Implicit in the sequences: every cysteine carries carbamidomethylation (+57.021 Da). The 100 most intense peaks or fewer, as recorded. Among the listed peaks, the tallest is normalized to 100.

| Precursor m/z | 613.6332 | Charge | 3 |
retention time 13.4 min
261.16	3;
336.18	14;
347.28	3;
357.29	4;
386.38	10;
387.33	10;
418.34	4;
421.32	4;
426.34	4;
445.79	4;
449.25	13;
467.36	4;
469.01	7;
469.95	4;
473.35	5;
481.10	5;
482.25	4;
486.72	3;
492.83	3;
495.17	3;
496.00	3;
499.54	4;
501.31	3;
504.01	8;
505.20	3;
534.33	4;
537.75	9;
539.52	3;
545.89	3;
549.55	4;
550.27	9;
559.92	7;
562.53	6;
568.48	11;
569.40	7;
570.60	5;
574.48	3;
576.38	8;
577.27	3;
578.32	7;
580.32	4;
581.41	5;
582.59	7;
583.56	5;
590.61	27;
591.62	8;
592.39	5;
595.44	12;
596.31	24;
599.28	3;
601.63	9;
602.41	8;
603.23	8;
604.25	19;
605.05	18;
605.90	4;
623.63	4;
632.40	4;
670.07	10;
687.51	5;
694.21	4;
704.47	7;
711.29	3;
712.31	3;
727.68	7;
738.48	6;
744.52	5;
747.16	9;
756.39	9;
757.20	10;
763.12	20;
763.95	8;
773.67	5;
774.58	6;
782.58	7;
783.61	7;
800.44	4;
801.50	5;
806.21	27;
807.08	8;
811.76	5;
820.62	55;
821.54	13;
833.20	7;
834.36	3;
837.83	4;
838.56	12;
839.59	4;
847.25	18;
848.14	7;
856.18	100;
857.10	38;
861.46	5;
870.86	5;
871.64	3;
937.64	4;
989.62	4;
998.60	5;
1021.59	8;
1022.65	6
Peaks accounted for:
336.18  b9+++
347.28  y3
386.38  b4
418.34  y4
568.48  b10++
576.38  y6
577.27  y6 isotope
670.07  y12++
704.47  y7
747.16  b14++
763.12  y14++
820.62  y15++
856.18  y16++
Top candidate: KADADRYSVEQSAAAEK
Confidence in the match: 99%
Calculated mass: 1837.8806 Da
Precursor error: -1.5 ppm
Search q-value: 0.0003
Order not fixed by the main ion series: R6-V9, S12-A13, A15-K17

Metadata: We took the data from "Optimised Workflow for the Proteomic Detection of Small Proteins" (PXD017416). Source organism: Bacillus subtilis subsp. subtilis str. 168. Recorded for this sample: strain: 168 trp+; material: cells (intracellular proteins); extract: Lys-C digest; method: LTQ Orbitrap Elite, CID. Fragmentation used: CID. The fragment scans are low resolution (about ±0.5 m/z).